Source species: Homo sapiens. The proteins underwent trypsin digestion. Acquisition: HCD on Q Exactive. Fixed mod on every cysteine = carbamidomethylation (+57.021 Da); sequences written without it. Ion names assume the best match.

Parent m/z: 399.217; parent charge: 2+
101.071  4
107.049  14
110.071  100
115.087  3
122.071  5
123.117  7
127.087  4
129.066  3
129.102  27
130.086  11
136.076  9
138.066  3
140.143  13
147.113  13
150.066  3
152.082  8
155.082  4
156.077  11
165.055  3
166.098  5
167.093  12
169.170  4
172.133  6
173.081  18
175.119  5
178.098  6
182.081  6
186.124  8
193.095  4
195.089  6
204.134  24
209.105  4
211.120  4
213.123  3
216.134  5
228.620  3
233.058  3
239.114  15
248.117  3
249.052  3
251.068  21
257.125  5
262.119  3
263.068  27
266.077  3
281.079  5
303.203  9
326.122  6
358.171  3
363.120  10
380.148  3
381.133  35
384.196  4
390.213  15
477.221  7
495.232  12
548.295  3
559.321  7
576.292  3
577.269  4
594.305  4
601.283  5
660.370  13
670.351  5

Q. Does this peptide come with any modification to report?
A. No.

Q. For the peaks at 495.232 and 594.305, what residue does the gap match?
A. The gap amounts to 99.073; the matching residue is valine (V) at residue mass 99.068.

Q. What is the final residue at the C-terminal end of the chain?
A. Lysine [K].

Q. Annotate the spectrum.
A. 147.113 = y1 +K; 204.134 = y2 +G; 303.203 = y3 +V; 216.134 = y4++ +Q; 559.321 = y6 +AG; 660.370 = y7 +T; 239.114 = b2 +HT; 495.232 = b5 +AGQ; 248.117 = b5++; 594.305 = b6 +V; 129.102 = y1-H2O; 130.086 = y1-NH3; 186.124 = y2-H2O; 477.221 = b5-H2O; 576.292 = b6-H2O; 577.269 = b6-NH3; 211.120 = a2; 390.213 = parent-H2O++; 129.066 = internal AG; 257.125 = internal AGQ; 358.171 = internal TAGQ; 101.071 = imm Q; 110.071 = imm H

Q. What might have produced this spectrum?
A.
- HTAGQVGK: firm

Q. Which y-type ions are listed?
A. y1, y2, y3, y4, y6 and y7.

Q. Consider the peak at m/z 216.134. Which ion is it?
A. It is y4++ at m/z 216.134: the last 4 residues (QVGK), charge 2+.